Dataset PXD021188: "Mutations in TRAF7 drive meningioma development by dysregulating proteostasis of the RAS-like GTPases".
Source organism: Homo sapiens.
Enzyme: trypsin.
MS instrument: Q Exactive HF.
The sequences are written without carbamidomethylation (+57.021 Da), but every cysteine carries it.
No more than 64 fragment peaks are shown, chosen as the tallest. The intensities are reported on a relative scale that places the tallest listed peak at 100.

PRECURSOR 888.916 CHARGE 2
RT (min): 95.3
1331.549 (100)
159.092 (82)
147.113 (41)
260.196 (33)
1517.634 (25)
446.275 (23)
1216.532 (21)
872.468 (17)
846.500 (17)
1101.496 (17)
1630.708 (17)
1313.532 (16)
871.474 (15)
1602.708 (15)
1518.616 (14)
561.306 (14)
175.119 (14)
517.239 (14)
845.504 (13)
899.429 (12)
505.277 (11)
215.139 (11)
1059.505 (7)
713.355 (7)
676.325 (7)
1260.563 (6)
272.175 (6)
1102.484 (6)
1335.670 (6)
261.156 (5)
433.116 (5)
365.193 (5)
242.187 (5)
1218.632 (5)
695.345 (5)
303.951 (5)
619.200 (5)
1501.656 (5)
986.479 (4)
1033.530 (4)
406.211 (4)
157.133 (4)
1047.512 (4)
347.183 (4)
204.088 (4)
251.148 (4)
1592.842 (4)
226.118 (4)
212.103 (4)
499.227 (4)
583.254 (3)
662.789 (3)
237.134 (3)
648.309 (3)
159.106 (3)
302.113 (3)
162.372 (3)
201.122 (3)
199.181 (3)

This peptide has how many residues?
It has 15 residues.

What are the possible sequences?
EGSSRPVWSDDDWLK
Probability correct: 99%

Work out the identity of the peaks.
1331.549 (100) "b12"
159.092 (82) "imm. W"
147.113 (41) "y1"
260.196 (33) "y2"
1517.634 (25) "b13"
446.275 (23) "y3"
1216.532 (21) "b11"
872.468 (17) "unassigned"
846.500 (17) "unassigned"
1101.496 (17) "b10"
1630.708 (17) "b14"
1313.532 (16) "b12-H2O"
871.474 (15) "unassigned"
1602.708 (15) "a14"
1518.616 (14) "unassigned"
561.306 (14) "y4"
175.119 (14) "unassigned"
517.239 (14) "b5"
845.504 (13) "unassigned"
899.429 (12) "b8"
505.277 (11) "unassigned"
215.139 (11) "unassigned"
1059.505 (7) "unassigned"
713.355 (7) "b7"
676.325 (7) "y5"
1260.563 (6) "unassigned"
272.175 (6) "unassigned"
1102.484 (6) "unassigned"
1335.670 (6) "unassigned"
261.156 (5) "unassigned"
433.116 (5) "unassigned"
365.193 (5) "unassigned"
242.187 (5) "y2-H2O"
1218.632 (5) "unassigned"
695.345 (5) "b7-H2O"
303.951 (5) "unassigned"
619.200 (5) "unassigned"
1501.656 (5) "unassigned"
986.479 (4) "b9"
1033.530 (4) "unassigned"
406.211 (4) "unassigned"
157.133 (4) "unassigned"
1047.512 (4) "unassigned"
347.183 (4) "unassigned"
204.088 (4) "unassigned"
251.148 (4) "unassigned"
1592.842 (4) "unassigned"
226.118 (4) "unassigned"
212.103 (4) "unassigned"
499.227 (4) "b5-H2O"
583.254 (3) "unassigned"
662.789 (3) "unassigned"
237.134 (3) "unassigned"
648.309 (3) "unassigned"
159.106 (3) "unassigned"
302.113 (3) "int(DW)"
162.372 (3) "unassigned"
201.122 (3) "unassigned"
199.181 (3) "unassigned"

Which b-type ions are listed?
b5, b7, b8, b9, b10, b11, b12, b13 and b14.